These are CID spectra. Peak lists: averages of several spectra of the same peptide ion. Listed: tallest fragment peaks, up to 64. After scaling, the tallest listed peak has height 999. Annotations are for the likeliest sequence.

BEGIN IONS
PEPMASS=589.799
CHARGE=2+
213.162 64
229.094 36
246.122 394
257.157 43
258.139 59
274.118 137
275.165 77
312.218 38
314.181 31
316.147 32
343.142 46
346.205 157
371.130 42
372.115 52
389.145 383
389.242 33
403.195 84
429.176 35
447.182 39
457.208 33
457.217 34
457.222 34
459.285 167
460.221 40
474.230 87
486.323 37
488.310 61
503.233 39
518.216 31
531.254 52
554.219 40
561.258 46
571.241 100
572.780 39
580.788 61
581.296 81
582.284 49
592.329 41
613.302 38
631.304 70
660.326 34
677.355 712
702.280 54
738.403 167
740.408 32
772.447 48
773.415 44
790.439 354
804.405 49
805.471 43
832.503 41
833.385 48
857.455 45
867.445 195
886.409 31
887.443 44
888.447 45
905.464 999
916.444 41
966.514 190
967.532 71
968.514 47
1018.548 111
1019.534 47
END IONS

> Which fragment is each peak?
275.165 y2 +QK | 346.205 y3 +A | 459.285 y4 +L | 677.355 y6 +SM | 790.439 y7 +I | 905.464 y8 +D | 1018.548 y9 +I | 274.118 b2 +C[+57.0215]I | 389.145 b3 +D | 833.385 b7 | 257.157 y2-H2O | 258.139 y2-NH3 | 660.326 y6-NH3 | 773.415 y7-NH3 | 887.443 y8-H2O | 888.447 y8-NH3 | 371.130 b3-H2O | 571.241 b5-H2O | 702.280 b6-H2O | 886.409 b8-H2O | 246.122 a2 | 580.788 parent-H2O^2 | 316.147 DIS internal | 403.195 SMLA internal | 447.182 DISM internal | 581.296 parent-H2O^2+i

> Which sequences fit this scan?
C[+57.0215]IDISMLAQK, high

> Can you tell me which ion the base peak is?
The signal at m/z 905.464 is annotated y8: the last 8 residues (DISMLAQK), charge 1+.

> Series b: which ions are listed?
b2, b3 and b7.

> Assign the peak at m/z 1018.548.
That peak, m/z 1018.548, is y9: the last 9 residues (IDISMLAQK), charge 1+.

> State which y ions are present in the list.
y2, y3, y4, y6, y7, y8 and y9.